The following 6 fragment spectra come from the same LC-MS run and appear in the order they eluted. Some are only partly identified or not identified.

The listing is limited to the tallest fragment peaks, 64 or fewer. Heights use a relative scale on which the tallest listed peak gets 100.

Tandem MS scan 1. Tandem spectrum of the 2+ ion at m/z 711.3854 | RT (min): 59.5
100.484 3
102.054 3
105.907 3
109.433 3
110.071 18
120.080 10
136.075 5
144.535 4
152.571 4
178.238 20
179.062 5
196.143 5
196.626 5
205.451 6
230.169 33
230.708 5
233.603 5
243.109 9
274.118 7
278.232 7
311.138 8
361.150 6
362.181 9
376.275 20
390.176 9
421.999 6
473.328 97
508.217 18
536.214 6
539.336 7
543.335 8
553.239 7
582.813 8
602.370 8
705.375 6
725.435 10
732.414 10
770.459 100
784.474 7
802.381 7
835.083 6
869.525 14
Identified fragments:
376.275,y1 +K[+229.1629]
473.328,y2 +P
602.370,y3 +E
770.459,y5 +PA
869.525,y6 +V
243.109,b3 +AGN
390.176,b4 +F
553.239,b5 +Y
536.214,b5-NH3
802.381,b8-H2O
362.181,a4
311.138,internal FY
102.054,imm. E
120.080,imm. F
136.075,imm. Y
230.169,intact tag
Shortlist:
  AGNFYVPAEPK[+229.1629] (confident, 99%)
PTMs: a TMT 6/10/11-plex tag on K11; Precursor error: +0.6 ppm; Bonds covered: 7 of 10; Taxon: Felis catus; Order not shown by the fragments: A1-N3, P7-A8

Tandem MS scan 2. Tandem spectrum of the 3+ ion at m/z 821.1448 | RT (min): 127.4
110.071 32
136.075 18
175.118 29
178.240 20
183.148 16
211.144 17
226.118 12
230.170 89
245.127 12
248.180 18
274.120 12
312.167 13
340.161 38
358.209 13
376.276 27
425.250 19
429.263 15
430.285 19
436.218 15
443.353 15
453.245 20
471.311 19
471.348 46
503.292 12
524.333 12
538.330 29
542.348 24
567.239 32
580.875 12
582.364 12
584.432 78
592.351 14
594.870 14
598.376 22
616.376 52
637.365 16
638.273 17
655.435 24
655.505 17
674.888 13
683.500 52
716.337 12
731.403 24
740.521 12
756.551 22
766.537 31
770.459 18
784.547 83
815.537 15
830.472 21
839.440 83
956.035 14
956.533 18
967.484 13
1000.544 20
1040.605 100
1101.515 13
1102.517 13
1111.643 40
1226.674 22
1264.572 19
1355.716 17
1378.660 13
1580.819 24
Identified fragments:
175.118,y1 +R
503.292,y4 +TNI
616.376,y5 +I
731.403,y6 +D
830.472,y7 +V
1040.605,y9 +PL
1111.643,y10 +A
1226.674,y11 +D
1355.716,y12 +E
1580.819,y14 +PQ
839.440,y15²⁺ +P
471.348,b2 +K[+229.1629]I
584.432,b3 +L
683.500,b4 +V
784.547,b5 +T
766.537,b5-H2O
443.353,a2
655.505,a4
756.551,a5
183.148,internal PL-CO
211.144,internal PL
226.118,internal PQ
567.239,internal PPQED
638.273,internal PPQEDA
230.170,intact tag
Shortlist:
  K[+229.1629]ILVTPPQEDAPLVDITNIR (confident, 99%)
PTMs: a TMT 6/10/11-plex tag on K1; Precursor error: -1.2 ppm; Bonds covered: 14 of 19; Taxon: Felis catus; Order not shown by the fragments: K1-I2, P7-Q8, P12-L13, T17-I19

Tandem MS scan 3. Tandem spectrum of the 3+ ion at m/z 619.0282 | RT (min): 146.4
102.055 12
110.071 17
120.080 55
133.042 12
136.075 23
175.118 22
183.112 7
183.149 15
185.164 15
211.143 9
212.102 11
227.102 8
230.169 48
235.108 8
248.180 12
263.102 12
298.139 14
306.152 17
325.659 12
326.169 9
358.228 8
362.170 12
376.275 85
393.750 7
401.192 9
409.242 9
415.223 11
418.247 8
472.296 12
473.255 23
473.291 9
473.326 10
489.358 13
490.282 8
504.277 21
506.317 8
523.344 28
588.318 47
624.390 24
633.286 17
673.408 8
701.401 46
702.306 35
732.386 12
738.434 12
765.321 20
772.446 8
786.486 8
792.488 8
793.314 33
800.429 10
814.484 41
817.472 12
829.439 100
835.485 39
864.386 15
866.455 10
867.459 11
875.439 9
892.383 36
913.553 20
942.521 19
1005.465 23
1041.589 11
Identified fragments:
175.118,y1 +R
504.277,y4 +LTD
732.386,y6 +LD
829.439,y7 +P
415.223,y7²⁺
942.521,y8 +L
1041.589,y9 +V
473.291,b2 +DK[+229.1629]
588.318,b3 +D
701.401,b4 +I
814.484,b5 +L
913.553,b6 +V
673.408,a4
786.486,a5
326.169,internal PLD
230.169,intact tag
Shortlist:
  DK[+229.1629]DILVLPLDLTDR (confident, 99%)
PTMs: a TMT 6/10/11-plex tag on K2; Precursor error: -2.0 ppm; Bonds covered: 9 of 13; Taxon: Felis catus; Order not shown by the fragments: D1-K2, L9-D10, L11-D13

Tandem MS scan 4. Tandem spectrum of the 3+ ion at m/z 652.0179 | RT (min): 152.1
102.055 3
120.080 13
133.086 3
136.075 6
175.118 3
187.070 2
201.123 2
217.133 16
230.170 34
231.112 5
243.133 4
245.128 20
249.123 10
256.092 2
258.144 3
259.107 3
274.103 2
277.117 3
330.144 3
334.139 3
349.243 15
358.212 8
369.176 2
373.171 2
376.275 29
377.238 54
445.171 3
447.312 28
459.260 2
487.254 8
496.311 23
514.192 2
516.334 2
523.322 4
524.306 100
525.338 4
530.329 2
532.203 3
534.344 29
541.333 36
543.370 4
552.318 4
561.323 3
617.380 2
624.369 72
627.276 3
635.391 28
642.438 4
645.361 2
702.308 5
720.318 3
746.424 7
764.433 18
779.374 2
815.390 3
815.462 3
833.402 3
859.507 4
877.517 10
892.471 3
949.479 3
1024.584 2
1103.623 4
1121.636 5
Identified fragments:
376.275,y1 +K[+229.1629]
447.312,y2 +A
534.344,y3 +S
635.391,y4 +T
764.433,y5 +E
877.517,y6 +L
1024.584,y7 +F
1121.636,y8 +P
561.323,y8²⁺
277.117,b2 +EF
720.318,b7
833.402,b8 +I
516.334,y3-H2O
617.380,y4-H2O
859.507,y6-H2O
1103.623,y8-H2O
552.318,y8-H2O²⁺
259.107,b2-H2O
330.144,b3-H2O
445.171,b4-H2O
532.203,b5-H2O
702.308,b7-H2O
815.390,b8-H2O
102.055,a1
249.123,a2
256.092,internal ADS-H2O
258.144,internal SLG
274.103,internal ADS
334.139,internal FAD
358.212,internal IPF
373.171,internal DSLG
487.254,internal PFLE
120.080,imm. F
230.170,intact tag
Shortlist:
  EFADSLGIPFLETSAK[+229.1629] (confident, 99%)
PTMs: a TMT 6/10/11-plex tag on K16; Precursor error: +1.1 ppm; Bonds covered: 10 of 15; Order not shown by the fragments: E1-F2, A3-G7

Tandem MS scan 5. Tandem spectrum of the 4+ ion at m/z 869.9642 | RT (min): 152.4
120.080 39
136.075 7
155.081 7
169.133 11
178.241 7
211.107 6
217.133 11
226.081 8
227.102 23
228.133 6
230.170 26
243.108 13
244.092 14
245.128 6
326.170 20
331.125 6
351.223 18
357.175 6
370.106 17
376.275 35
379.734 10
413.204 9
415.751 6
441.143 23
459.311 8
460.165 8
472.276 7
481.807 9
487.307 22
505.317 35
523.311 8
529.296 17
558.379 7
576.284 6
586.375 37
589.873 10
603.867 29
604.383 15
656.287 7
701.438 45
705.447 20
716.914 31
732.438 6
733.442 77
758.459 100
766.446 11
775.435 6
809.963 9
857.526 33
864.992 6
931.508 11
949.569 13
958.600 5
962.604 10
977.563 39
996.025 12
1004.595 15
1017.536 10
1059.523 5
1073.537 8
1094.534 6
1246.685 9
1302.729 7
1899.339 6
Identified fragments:
376.275,y1 +K[+229.1629]
505.317,y2 +E
604.383,y3 +V
701.438,y4 +P
351.223,y4²⁺
758.459,y5 +G
379.734,y5²⁺
857.526,y6 +V
1004.595,y7 +F
1246.685,y9 +NQ
487.307,b2 +K[+229.1629]E
586.375,b3 +V
733.442,b4 +F
415.751,b5²⁺ +P
977.563,b6 +F
1302.729,b9 +PEV
1059.523,b16²⁺
529.296,b7-NH3²⁺
459.311,a2
558.379,a3
705.447,a4
949.569,a6
155.081,internal GP
217.133,internal FP-CO
227.102,internal PE
228.133,internal LN
243.108,internal NQ
244.092,internal QD
245.128,internal FP
326.170,internal PEV
331.125,internal SQD
357.175,internal ELN
413.204,internal PEVS
460.165,internal SQDE
656.287,internal PEVSQD
120.080,imm. F
230.170,intact tag
Shortlist:
  K[+229.1629]EVFPFPEVSQDELNEINQFVGPVEK[+229.1629] (confident, 98%)
PTMs: a TMT 6/10/11-plex tag on K1 and a TMT 6/10/11-plex tag on K26; Precursor error: -0.1 ppm; Bonds covered: 15 of 25; Taxon: Felis catus; Order not shown by the fragments: K1-E2, P7-V9, S10-E16, N18-Q19

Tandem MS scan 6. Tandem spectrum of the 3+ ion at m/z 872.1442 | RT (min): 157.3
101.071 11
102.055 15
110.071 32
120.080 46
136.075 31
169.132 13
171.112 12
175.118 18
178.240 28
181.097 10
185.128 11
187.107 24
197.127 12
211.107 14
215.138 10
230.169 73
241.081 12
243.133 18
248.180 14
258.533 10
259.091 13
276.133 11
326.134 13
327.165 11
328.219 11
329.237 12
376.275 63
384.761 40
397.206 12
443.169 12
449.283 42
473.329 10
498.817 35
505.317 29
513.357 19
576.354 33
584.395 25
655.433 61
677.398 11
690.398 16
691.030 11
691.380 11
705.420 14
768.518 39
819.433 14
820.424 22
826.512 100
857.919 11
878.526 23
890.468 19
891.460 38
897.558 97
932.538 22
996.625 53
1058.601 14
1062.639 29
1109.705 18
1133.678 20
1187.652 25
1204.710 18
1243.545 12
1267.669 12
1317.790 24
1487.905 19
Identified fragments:
376.275,y1 +K[+229.1629]
505.317,y2 +E
576.354,y3 +A
691.380,y4 +N[+0.9840]
820.424,y5 +E
891.460,y6 +A
329.237,b1 +[+229.1629]-V
513.357,b3 +AI
584.395,b4 +A
655.433,b5 +A
768.518,b6 +L
897.558,b7 +E
996.625,b8 +V
1109.705,b9 +L
102.055,imm. E
230.169,intact tag
Shortlist:
  [+229.1629]-VAIAALEVLEEENLAEN[+0.9840]AEK[+229.1629] (leaning, 80%)
  [+229.1629]-VAIAALEVLEEEN[+0.9840]LAENAEK[+229.1629] (doubtful, 10%)
Taxon: Felis catus

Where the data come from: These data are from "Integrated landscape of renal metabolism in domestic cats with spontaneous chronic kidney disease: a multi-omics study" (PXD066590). Sample origin: Felis catus. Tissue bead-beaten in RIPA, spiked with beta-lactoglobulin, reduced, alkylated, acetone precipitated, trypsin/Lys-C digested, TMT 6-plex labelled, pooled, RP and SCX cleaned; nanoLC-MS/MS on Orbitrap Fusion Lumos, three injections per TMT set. Digest: trypsin. Spectra from Orbitrap Fusion Lumos.